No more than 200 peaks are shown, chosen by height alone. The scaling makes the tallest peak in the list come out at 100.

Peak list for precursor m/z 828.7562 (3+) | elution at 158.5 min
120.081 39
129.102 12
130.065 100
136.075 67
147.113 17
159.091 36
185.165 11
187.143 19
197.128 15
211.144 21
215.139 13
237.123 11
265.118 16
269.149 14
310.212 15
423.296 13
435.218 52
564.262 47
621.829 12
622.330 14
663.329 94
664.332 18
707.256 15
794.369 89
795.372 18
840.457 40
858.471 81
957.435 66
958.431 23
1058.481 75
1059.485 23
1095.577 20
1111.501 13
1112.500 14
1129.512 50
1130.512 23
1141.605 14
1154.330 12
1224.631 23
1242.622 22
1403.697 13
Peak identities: imm(F) at 120.081; y1-18 at 129.102; imm(Y) at 136.075; y1 at 147.113; imm(W) at 159.091; internal TL-28 at 187.143; b2 at 197.128; internal PL at 211.144; internal TL at 215.139; internal TY-28 at 237.123; internal TY at 265.118; b3 at 310.212; b4 at 423.296; y5 at 435.218; y6 at 564.262; y7 at 663.329; y7 13C at 664.332; y8 at 794.369; y8 13C at 795.372; b9-18 at 840.457; b9 at 858.471; y9 at 957.435; y9 13C at 958.431; y10 at 1058.481; y10 13C at 1059.485; y11-18 at 1111.501; y11-17 at 1112.500; y11 at 1129.512; y11 13C at 1130.512; b11 at 1141.605; b12-18 at 1224.631; parent^2+ at 1242.622
Assignment: VPLIGFSGSPWTLATYMVEGGSSK - almost certain
Modified residues: none
Elemental formula: C114H174N26O34S
Calculated monoisotopic mass: 2483.2406 Da
Error: +2.5 ppm
Intensity explained: 84%
Stretches of unproven order: V1-P2, G5-S9, P10-W11, T12-L13, G20-S23

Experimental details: Recorded for this sample: organism: microbial mat metagenome (Epsilon- and Gammaproteobacteria); material: filamentous microbial biofilm; setting: shallow-water marine gas vent, about 3 m depth; extract: total protein, Laemmli buffer and urea, in-gel trypsin digest; method: label-free nanoLC-MS/MS, C18, Q Exactive HF, data-dependent acquisition. For digestion, trypsin was used.